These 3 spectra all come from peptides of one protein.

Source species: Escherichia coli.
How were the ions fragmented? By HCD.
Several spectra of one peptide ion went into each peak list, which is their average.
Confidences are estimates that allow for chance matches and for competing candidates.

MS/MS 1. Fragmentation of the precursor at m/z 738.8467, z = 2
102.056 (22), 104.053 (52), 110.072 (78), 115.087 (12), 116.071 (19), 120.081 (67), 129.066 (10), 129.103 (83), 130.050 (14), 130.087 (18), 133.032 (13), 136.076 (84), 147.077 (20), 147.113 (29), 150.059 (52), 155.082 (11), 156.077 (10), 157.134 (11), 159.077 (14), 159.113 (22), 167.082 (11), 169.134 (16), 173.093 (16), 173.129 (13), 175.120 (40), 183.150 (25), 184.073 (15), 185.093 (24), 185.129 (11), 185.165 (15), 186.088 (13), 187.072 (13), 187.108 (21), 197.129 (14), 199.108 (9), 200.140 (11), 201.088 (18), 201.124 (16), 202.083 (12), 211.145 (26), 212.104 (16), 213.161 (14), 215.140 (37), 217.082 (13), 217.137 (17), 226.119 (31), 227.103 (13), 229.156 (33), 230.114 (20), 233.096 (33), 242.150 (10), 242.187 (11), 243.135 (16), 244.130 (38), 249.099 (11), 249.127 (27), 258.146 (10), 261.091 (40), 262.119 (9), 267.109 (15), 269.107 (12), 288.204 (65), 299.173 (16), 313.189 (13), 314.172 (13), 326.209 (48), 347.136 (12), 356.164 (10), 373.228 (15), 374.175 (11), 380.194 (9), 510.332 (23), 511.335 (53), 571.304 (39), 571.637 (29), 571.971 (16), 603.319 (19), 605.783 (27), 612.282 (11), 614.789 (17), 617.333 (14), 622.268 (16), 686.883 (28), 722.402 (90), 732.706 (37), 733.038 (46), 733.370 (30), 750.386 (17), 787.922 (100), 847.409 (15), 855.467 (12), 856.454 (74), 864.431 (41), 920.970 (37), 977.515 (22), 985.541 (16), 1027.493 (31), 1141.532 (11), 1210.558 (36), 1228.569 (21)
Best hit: KLMTEFNYNSVM (0.99)
Assignments: imm E (102.056); imm M (104.053); imm F (120.081); imm Y (136.076); y1 (150.059); b2 (242.187); y2 (249.127); b3 (373.228); b5 (603.319); b10-H2O++ (605.783); b10++ (614.789); a6 (722.402); b6 (750.386); b7-NH3 (847.409); b7 (864.431); b8 (1027.493); b9 (1141.532); b10-H2O (1210.558); b10 (1228.569)

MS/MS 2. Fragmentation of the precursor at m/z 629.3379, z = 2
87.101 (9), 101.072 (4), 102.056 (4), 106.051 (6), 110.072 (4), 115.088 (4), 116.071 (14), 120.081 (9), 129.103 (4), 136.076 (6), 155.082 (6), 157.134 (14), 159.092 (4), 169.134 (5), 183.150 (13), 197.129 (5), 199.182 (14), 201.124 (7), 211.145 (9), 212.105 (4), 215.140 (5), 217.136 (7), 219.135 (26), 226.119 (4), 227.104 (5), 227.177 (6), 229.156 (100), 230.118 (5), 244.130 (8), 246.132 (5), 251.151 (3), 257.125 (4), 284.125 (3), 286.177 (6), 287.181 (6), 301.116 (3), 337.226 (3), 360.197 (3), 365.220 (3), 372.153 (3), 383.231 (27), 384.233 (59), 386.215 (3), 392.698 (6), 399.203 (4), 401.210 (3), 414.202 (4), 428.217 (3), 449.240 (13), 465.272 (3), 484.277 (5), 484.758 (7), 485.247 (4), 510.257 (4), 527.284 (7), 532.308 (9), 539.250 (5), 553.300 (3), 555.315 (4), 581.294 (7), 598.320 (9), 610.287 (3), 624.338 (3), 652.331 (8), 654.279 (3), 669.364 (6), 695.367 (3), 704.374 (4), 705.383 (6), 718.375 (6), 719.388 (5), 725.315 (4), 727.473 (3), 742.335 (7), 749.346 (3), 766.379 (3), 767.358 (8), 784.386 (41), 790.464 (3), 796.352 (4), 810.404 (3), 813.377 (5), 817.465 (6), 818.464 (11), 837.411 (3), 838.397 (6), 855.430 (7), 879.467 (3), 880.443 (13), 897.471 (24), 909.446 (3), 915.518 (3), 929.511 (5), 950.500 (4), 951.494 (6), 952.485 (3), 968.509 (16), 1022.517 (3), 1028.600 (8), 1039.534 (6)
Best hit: LLDNAAADLAAIS (0.99)
Assignments: y1 (106.051); a2 (199.182); y2-H2O (201.124); y2 (219.135); b2 (227.177); internal NAA (257.125); internal DNA (301.116); internal DNAA (372.153); internal LDNA (414.202); b5-NH3 (510.257); b5 (527.284); b6-NH3 (581.294); b6 (598.320); b7-NH3 (652.331); b7 (669.364); b8-H2O (766.379); b8-NH3 (767.358); b8 (784.386); b9-H2O (879.467); b9-NH3 (880.443); b9 (897.471); b10-H2O (950.500); b10 (968.509); b11-NH3 (1022.517)

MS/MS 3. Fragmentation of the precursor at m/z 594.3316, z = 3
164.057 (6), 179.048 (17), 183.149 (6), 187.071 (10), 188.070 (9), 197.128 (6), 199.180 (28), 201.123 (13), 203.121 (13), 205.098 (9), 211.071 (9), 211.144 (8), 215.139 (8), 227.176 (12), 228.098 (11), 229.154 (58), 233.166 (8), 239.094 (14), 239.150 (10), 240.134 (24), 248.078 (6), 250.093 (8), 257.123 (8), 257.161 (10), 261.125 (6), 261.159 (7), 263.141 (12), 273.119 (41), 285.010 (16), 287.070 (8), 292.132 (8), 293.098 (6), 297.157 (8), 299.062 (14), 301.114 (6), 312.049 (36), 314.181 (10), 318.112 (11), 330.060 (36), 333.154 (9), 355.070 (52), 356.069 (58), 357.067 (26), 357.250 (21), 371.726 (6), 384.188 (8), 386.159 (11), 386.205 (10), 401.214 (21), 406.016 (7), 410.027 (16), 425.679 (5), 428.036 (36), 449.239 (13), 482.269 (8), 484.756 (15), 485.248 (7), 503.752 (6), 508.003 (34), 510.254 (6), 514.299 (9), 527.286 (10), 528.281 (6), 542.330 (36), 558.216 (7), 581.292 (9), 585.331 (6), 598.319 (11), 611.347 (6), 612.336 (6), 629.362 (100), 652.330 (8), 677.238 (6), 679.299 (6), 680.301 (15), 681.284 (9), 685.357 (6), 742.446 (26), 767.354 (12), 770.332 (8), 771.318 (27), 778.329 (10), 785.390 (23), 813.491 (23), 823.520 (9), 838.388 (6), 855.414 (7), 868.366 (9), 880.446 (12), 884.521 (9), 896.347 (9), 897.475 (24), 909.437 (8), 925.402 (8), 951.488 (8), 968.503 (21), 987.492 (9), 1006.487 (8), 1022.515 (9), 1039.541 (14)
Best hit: LLDNAAADLAAISGQKPL (0.99)
Assignments: a2 (199.180); y2-H2O (211.144); b2 (227.176); y2 (229.154); internal NAA (257.123); internal SGQ (273.119); internal DNA (301.114); internal GQK (314.181); y3 (357.250); y7++ (371.726); internal ISGQ (386.205); internal SGQK (401.214); b5-NH3 (510.254); b5 (527.286); b5 M+1 (528.281); y5 (542.330); b6-NH3 (581.292); b6 (598.319); y6-H2O (611.347); y6-NH3 (612.336); y6 (629.362); b7-NH3 (652.330); y7 (742.446); b8-NH3 (767.354); b9-NH3 (880.446); y9 (884.521); b9 (897.475); b10 (968.503); b11-NH3 (1022.515); b11 (1039.541)

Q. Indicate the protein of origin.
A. Large ribosomal subunit protein uL5 (rplE, P62399).

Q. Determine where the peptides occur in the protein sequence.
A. KLMTEFNYNSVM (15-26), LLDNAAADLAAIS (49-61), LLDNAAADLAAISGQKPL (49-66).

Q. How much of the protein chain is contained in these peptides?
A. The protein has 179 residues and they cover 30 of them (17%).